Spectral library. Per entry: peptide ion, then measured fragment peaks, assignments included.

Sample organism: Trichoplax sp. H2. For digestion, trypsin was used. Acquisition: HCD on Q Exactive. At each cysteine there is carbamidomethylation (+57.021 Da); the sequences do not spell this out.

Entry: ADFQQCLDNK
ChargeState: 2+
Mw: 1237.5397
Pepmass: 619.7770
ions:
  86.097: 120  # imm L/I
  87.056: 64  # imm N
  96.757: 74
  101.071: 105  # imm Q
  104.053: 49
  120.072: 22
  120.081: 999  # imm F
  120.090: 23
  129.102: 239  # y1-H2O
  130.086: 52  # y1-NH3
  133.043: 25  # imm C(cam)
  136.075: 17
  141.066: 111
  147.113: 144  # y1
  159.076: 85  # a2
  159.112: 46
  165.102: 138
  175.118: 58
  187.071: 120  # b2
  187.107: 24
  201.123: 128  # int. LD-CO
  209.092: 18
  226.118: 48
  229.118: 98  # int. LD
  235.107: 81  # int. DF-CO
  240.097: 24
  244.128: 60  # y2-NH3
  259.106: 21
  260.197: 17
  261.155: 318  # y2
  262.119: 26
  263.102: 42  # int. DF
  276.134: 186  # int. FQ
  288.133: 20
  323.134: 22
  333.154: 49
  334.139: 56  # b3
  351.165: 21
  360.158: 43
  361.186: 62
  376.182: 127  # y3
  383.187: 59
  391.160: 17  # int. DFQ
  395.203: 90
  400.128: 20
  404.190: 19  # int. FQQ
  404.681: 17
  444.197: 74
  462.198: 45  # b4
  489.265: 76  # y4
  526.741: 20  # y8^2+
  649.295: 159  # y5
  759.339: 61  # y6-H2O
  760.329: 149  # y6-NH3
  765.368: 58
  777.354: 168  # y6
  808.358: 26
  822.388: 86
  856.425: 18
  870.362: 17
  879.392: 68
  888.388: 129  # y7-NH3
  905.405: 50  # y7
  937.408: 17
Assignment confidence: confident

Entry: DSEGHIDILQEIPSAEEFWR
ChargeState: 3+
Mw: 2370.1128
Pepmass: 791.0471
ions:
  171.112: 18
  173.127: 17
  175.118: 94  # y1
  185.091: 46  # int. PS
  195.075: 31
  197.128: 38
  201.086: 37  # int. AE
  201.122: 92  # int. ID-CO
  212.102: 17
  215.137: 41
  229.117: 34  # int. ID
  230.112: 109  # int. QE-CO
  238.117: 16
  240.096: 36  # int. QE-H2O
  241.080: 62
  242.150: 64  # int. LQ
  258.107: 127  # int. QE
  289.161: 93
  300.154: 41
  315.166: 30
  361.184: 35
  371.190: 57  # int. LQE
  391.195: 17
  404.188: 17
  444.234: 34
  453.237: 19
  476.739: 17
  490.736: 54  # b9^2+
  493.767: 66
  508.265: 37  # y3
  511.239: 241  # y8^2+
  514.216: 18  # int. PSAEE
  526.189: 42  # b5
  538.292: 17
  551.252: 36
  554.768: 63  # b10^2+
  562.745: 16
  619.285: 65  # b11^2+
  628.337: 61
  634.287: 17
  637.305: 52  # y4
  639.270: 73  # b6
  698.294: 32
  754.300: 114  # b7
  762.350: 30
  766.339: 27
  826.349: 38
  837.385: 82  # y6
  839.380: 34  # a8
  849.368: 16  # b8-H2O
  867.380: 262  # b8
  887.451: 19
  924.416: 127  # y7
  954.408: 38
  980.460: 184  # b9
  991.445: 44
  1004.443: 26  # y8-NH3
  1021.469: 999  # y8
  1055.442: 58
  1108.524: 94  # b10
  1134.559: 19  # y9
  1237.565: 227  # b11
  1263.557: 28
  1350.631: 71
Assignment confidence: confident

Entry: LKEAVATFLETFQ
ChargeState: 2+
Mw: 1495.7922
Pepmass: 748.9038
ions:
  120.081: 790  # imm F
  129.093: 32
  129.102: 616
  130.050: 438  # y1-NH3
  130.086: 63
  136.075: 144
  143.118: 63
  145.097: 35  # int. AT-CO
  147.076: 999  # y1
  147.113: 96
  155.082: 29  # int. AT-H2O
  159.091: 31
  173.092: 35  # int. AT
  175.119: 86
  183.148: 41
  185.090: 53
  185.164: 27
  187.107: 28
  199.180: 30
  201.087: 80  # int. EA
  201.123: 77
  213.087: 38
  221.128: 110  # int. TF-CO
  234.144: 183
  242.185: 70  # b2
  243.133: 27  # int. LE
  249.123: 93  # int. TF
  261.159: 35  # int. FL
  277.117: 122  # y2-NH3
  294.144: 469  # y2
  326.171: 36
  345.177: 33
  360.156: 32
  371.189: 33  # int. EAVA
  371.230: 31  # b3
  390.202: 34  # int. FLE
  391.199: 26
  395.193: 64  # y3
  434.223: 72
  442.266: 34  # b4
  473.233: 41
  491.259: 34
  513.336: 27  # a5
  541.333: 80  # b5
  587.346: 27
  594.830: 31
  612.372: 59  # b6
  620.311: 27
  628.341: 71
  670.325: 30
  713.419: 39  # b7
  737.395: 89
  761.409: 28
  794.911: 82
  860.483: 73  # b8
  860.759: 66
  893.108: 137
  893.442: 72
  944.477: 33
  973.573: 34  # b9
  1040.539: 30
  1102.604: 66  # b10
  1185.647: 111  # b11-H2O
  1203.633: 77
Assignment confidence: confident

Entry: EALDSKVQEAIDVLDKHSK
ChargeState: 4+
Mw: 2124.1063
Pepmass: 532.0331
ions:
  147.112: 473  # y1
  155.081: 828
  157.134: 352
  173.075: 203
  173.091: 389  # a2
  175.118: 203
  183.076: 333  # b2-H2O
  183.114: 273
  187.144: 210
  199.180: 488
  200.138: 263
  201.087: 238  # b2
  228.135: 331
  229.117: 333
  231.124: 239
  259.276: 191
  263.879: 191
  380.988: 221
  387.869: 999
  413.744: 276  # y7^2+
  471.254: 228  # y8^2+
  499.300: 275  # y4
  558.621: 212
  560.312: 293
  563.316: 269  # y10^2+
  566.313: 354  # y15^3+
  604.653: 338  # y16^3+
  614.327: 368  # y5
  692.369: 294
  693.621: 298
  941.513: 446  # y8
Assignment confidence: confident

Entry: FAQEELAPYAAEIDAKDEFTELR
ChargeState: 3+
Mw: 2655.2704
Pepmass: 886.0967
ions:
  191.117: 220  # a2
  199.107: 72
  215.140: 60
  219.112: 282  # b2
  227.103: 118
  228.134: 73
  233.129: 93
  241.083: 93
  244.093: 76
  258.108: 96
  261.124: 79
  288.202: 91  # y2
  310.212: 280
  313.223: 90
  332.160: 194  # int. APY
  341.217: 95
  343.209: 65
  347.171: 234  # b3
  354.165: 64  # int. EEL-H2O
  357.178: 95
  370.123: 90
  372.174: 50  # int. EEL
  374.173: 83
  403.195: 90  # int. APYA
  420.945: 51
  426.307: 69
  438.231: 57
  458.191: 58  # int. AQEE
  474.236: 69
  476.215: 77  # b4
  483.207: 78
  532.240: 91  # int. PYAAE
  551.319: 72
  569.327: 100
  645.318: 68  # int. PYAAEI
  650.387: 85
  666.357: 72
  668.398: 250
  715.425: 83
  716.364: 66
  742.410: 113
  755.431: 74
  789.370: 80  # b7
  794.406: 77  # y6
  804.397: 85  # y14^2+
  807.393: 110
  807.726: 239
  909.430: 93  # y7
  934.455: 999  # y16^2+
  969.976: 567  # y17^2+
  1023.492: 75
  1027.023: 128
  1091.027: 105  # y19^2+
  1108.555: 65  # y9
  1139.498: 74
  1140.534: 59
  1156.549: 69
  1223.620: 90
  1224.594: 74
  1329.721: 81
  1330.720: 269
  1336.677: 76  # y11
  1465.713: 112  # y12
  1868.921: 73
Assignment confidence: confident

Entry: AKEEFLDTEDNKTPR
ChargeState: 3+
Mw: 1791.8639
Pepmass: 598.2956
ions:
  129.102: 999
  129.112: 31  # imm R
  155.117: 29
  172.892: 14
  175.118: 85  # y1
  183.112: 72  # b2-NH3
  185.055: 18
  185.165: 14
  200.139: 212  # b2
  201.123: 18
  202.339: 14
  203.103: 23  # int. TE-CO
  217.081: 22  # int. DT
  226.116: 15
  231.098: 68  # int. TE
  233.164: 127  # int. FL-CO
  241.082: 16  # int. EE-H2O
  249.123: 33  # int. EF-CO
  258.145: 17  # int. KE
  259.090: 101  # int. EE
  261.158: 60  # int. FL
  272.171: 164  # y2
  277.117: 20  # int. EF
  286.137: 28
  308.181: 60  # y5^2+
  311.170: 28  # b3-H2O
  314.098: 20
  329.182: 84  # b3
  332.108: 21
  355.206: 14  # y3-H2O
  358.067: 20
  373.219: 142  # y3
  376.187: 19  # int. FLD
  387.866: 17
  388.147: 32  # int. EEF-H2O
  406.159: 66  # int. EEF
  415.184: 18
  473.240: 22
  480.740: 124  # y8^2+
  501.313: 20  # y4
  538.251: 31  # y9^2+
  574.609: 58
  574.953: 16
  581.295: 31
  587.286: 17  # b5-H2O
  594.795: 94  # y10^2+
  615.356: 82  # y5
  668.332: 72  # y11^2+
  713.365: 17
  723.841: 29  # y12-H2O^2+
  730.381: 81  # y6
  732.851: 81  # y12^2+
  750.422: 43
  779.361: 18
  788.361: 112  # y13-H2O^2+
  789.375: 18
  797.374: 198  # y13^2+
  833.405: 29  # b7
  859.423: 57  # y7
  934.472: 58
  960.470: 81  # y8
  983.431: 19
  1075.500: 124  # y9
  1188.585: 31  # y10
Assignment confidence: confident